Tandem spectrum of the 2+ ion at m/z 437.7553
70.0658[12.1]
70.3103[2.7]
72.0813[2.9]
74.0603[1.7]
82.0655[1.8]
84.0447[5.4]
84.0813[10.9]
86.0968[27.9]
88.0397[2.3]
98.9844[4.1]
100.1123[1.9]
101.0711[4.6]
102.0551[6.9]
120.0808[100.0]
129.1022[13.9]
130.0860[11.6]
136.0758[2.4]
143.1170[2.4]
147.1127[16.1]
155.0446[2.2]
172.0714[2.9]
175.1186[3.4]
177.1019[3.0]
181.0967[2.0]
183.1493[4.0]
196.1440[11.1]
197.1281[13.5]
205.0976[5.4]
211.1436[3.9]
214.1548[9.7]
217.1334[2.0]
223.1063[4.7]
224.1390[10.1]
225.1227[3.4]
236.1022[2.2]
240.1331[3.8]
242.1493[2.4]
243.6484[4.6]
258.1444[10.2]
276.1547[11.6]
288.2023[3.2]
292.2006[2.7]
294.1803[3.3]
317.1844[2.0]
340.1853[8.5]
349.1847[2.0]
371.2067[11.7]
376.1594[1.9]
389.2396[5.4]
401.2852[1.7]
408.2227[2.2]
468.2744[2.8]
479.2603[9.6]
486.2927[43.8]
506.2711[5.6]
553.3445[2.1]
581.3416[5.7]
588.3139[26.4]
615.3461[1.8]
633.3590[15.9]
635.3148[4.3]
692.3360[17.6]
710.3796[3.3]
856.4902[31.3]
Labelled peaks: 147.11 (y1 +K); 276.15 (y2 +E); 389.24 (y3 +L); 486.29 (y4 +P); 243.65 (y4²⁺); 633.36 (y5 +F); 317.18 (y5²⁺); 242.15 (b2 +QL); 129.10 (y1-H2O); 130.09 (y1-NH3); 258.14 (y2-H2O); 615.35 (y5-H2O); 224.14 (b2-H2O); 225.12 (b2-NH3); 371.21 (b3-H2O); 581.34 (b5-H2O); 710.38 (b6-H2O); 101.07 (a1); 214.15 (a2); 183.15 (int PL-CO); 211.14 (int PL); 340.19 (int PLE); 70.07 (Imm-P); 84.04 (Imm-E-H2O); 84.08 (Imm-K-NH3); 86.10 (Imm-L/I); 102.06 (Imm-E); 120.08 (Imm-F)
Potential peptides:
1) QLFPLEK (99%)
Modified residues: none
Chemical formula: C42H67N9O11
Calculated mass: 873.4960 Da
Precursor mass error: +0.0 ppm
Explained intensity: 65%
Bond coverage: 5 of 6
Taxon: Flavobacterium johnsoniae
Measured neutral mass: 873.496 Da
Residues the ladder does not order: Q1-L2

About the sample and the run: Organism: Flavobacterium johnsoniae. Sample details: strain: CJ1827 (streptomycin-resistant derivative of ATCC 17061); material: cell lysate; medium: Casitone Yeast Extract (CYE); extract: anti-GFP co-immunoprecipitation after DSSO cross-linking. Digested with trypsin. Instrument = Q Exactive Plus. The peak lists were processed by MaxQuant, which moves fragments of known charge to their 1+ m/z.